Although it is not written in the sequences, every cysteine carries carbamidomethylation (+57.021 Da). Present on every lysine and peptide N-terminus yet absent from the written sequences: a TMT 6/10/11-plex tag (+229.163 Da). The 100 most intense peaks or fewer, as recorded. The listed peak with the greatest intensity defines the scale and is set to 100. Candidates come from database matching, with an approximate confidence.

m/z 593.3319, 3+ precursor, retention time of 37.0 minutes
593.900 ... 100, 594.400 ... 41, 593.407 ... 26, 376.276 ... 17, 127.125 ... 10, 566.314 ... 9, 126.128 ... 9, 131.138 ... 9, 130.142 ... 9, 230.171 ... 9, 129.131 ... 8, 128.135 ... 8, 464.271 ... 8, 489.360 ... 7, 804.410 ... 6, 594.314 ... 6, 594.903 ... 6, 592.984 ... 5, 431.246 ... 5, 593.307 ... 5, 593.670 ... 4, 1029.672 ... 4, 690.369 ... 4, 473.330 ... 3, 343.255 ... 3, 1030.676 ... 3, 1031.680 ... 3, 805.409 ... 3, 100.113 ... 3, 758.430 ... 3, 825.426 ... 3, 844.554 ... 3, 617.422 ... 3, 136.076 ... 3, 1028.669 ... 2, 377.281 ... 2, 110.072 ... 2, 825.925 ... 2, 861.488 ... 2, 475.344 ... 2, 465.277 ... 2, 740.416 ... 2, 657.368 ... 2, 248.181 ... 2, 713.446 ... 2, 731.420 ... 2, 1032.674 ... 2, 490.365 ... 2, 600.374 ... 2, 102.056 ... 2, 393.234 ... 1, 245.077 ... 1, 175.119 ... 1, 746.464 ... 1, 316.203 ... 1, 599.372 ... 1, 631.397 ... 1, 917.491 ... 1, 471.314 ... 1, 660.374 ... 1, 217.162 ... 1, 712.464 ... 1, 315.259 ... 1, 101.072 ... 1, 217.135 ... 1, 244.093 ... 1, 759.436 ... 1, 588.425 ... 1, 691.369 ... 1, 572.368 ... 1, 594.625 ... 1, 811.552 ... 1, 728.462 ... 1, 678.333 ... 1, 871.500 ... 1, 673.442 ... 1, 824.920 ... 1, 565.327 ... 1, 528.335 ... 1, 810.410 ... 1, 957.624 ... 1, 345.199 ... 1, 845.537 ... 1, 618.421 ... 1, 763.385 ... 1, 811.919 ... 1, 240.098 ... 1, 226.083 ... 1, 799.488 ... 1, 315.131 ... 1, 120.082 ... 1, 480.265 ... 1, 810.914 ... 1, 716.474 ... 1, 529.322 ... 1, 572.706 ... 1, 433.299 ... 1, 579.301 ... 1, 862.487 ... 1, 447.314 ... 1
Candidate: YAPENLDEQIK, probability 99%
Elemental formula: C74[13C]8H130N16[15N]2O25 | Monoisotopic mass: 1776.9664 Da | Mass error: +4.2 ppm | Explained intensity: 31% | Backbone bonds with an ion: 9 of 10 | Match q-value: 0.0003 | Observed mass: 1776.974 Da | Order not shown by the fragments: P3-E4
Fragment matches: y1 (376.276); reporter (127.125); reporter (126.128); reporter (131.138); reporter (130.142); intact tag (230.171); reporter (129.131); reporter (128.135); b2 (464.271); y2 (489.360); b5 (804.410); y5(2+) (431.246); b4 (690.369); b5 iso1 (805.409); y3 (617.422); imm Y (136.076); y1 iso1 (377.281); y5 (861.488); b2 iso1 (465.277); y2 iso1 (490.365); imm E (102.056); b1 (393.234); y4 (746.464); b6 (917.491); imm Q (101.072); b4 iso1 (691.369); y3 iso1 (618.421); y5 iso1 (862.487)

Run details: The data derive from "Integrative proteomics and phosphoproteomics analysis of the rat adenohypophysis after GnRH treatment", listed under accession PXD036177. This sample is of Rattus norvegicus origin. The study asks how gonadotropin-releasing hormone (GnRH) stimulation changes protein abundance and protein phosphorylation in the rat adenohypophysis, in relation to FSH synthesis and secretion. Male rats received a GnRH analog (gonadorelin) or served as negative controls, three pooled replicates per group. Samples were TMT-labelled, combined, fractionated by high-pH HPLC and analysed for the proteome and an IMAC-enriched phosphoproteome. Sample details: material: adenohypophysis; multiplexed conditions: negative control and GnRH (gonadorelin) treated. Digested with trypsin. Fragmentation was carried out by HCD, with Q Exactive HF as the instrument.